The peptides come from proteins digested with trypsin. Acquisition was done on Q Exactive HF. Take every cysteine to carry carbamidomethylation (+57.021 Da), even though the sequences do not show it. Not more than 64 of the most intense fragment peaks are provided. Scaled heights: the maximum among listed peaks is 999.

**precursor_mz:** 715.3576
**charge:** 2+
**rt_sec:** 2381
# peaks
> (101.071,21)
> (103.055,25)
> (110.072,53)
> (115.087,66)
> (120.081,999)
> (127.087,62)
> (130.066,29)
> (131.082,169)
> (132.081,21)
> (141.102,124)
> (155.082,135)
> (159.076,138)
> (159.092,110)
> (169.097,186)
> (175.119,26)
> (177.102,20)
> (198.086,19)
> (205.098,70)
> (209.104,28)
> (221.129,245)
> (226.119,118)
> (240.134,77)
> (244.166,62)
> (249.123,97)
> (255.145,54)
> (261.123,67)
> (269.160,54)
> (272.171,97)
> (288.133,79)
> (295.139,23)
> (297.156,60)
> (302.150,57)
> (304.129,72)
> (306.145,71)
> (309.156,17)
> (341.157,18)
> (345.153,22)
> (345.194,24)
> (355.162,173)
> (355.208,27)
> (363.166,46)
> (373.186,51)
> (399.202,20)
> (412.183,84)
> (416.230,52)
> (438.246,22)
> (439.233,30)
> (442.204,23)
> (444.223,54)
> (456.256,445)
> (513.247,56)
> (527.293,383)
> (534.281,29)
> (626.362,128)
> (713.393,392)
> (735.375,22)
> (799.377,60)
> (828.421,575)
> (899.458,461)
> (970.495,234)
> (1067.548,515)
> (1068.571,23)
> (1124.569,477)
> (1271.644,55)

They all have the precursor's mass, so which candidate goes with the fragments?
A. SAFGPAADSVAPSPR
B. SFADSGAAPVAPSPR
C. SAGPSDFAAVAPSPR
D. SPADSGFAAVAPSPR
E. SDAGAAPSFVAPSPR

A
Totals of matched b and y ions: 16 for A, 7 for B, 7 for C, 5 for D and 5 for E.

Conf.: 99%
Matched peaks:
* 120.081 = immonium F
* 127.087 = internal-GP-CO
* 131.082 = a2
* 141.102 = internal-PA-CO
* 155.082 = internal-GP
* 159.076 = b2
* 169.097 = internal-PA
* 175.119 = y1
* 177.102 = internal-FG-CO
* 205.098 = internal-FG
* 226.119 = internal-GPA
* 240.134 = internal-PAA
* 255.145 = y2-NH3
* 272.171 = y2
* 288.133 = b3-H2O
* 297.156 = internal-GPAA
* 302.150 = internal-FGP
* 306.145 = b3
* 345.153 = b4-H2O
* 355.162 = internal-PAAD
* 363.166 = b4
* 373.186 = internal-AFGP
* 438.246 = y4-H2O
* 439.233 = y4-NH3
* 442.204 = b5-H2O
* 456.256 = y4
* 513.247 = b6-H2O
* 527.293 = y5
* 534.281 = y11++
* 626.362 = y6
* 713.393 = y7
* 828.421 = y8
* 899.458 = y9
* 970.495 = y10
* 1067.548 = y11
* 1124.569 = y12
* 1271.644 = y13